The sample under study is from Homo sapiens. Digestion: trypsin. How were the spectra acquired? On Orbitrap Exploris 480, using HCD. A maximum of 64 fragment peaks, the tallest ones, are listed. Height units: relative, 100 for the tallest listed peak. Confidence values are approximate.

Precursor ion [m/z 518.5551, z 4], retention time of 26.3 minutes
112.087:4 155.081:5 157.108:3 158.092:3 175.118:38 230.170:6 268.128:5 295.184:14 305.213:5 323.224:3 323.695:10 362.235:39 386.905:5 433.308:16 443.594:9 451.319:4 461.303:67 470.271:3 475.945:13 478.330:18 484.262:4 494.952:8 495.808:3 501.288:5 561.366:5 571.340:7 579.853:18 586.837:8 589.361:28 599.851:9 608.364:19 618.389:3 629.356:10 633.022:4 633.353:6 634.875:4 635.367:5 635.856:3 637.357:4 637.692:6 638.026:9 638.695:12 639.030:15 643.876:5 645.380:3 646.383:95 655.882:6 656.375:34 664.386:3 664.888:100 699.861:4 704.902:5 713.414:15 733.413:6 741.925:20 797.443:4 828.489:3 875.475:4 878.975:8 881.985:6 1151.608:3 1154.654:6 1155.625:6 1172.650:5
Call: (+304.21)-GVQGPP(+15.99)GPAGK(+304.21)P(+15.99)GRR
Assignment confidence: 75%
Observed mass: 2070.191 Da
Peak identities: 175.118: y1, 501.288: y4, 495.808: y6^2+, 579.853: y8^2+, 386.905: y8^3+, 608.364: y9^2+, 664.888: y10^2+, 443.594: y10^3+, 713.414: y11^2+, 475.945: y11^3+, 741.925: y12^2+, 494.952: y12^3+, 362.235: b1, 461.303: b2, 589.361: b3, 646.383: b4, 157.108: y1-H2O, 158.092: y1-NH3, 484.262: y4-NH3, 571.340: y8-NH3^2+, 599.851: y9-NH3^2+, 656.375: y10-NH3^2+, 704.902: y11-NH3^2+, 733.413: y12-NH3^2+, 797.443: y13-NH3^2+, 629.356: b4-NH3, 433.308: a2, 561.366: a3, 618.389: a4, 155.081: internal GP, 268.128: internal GPP(+15.99), 828.489: internal P(+15.99)GPAGK(+304.21), 112.087: imm(R-NH3), 305.213: tag ion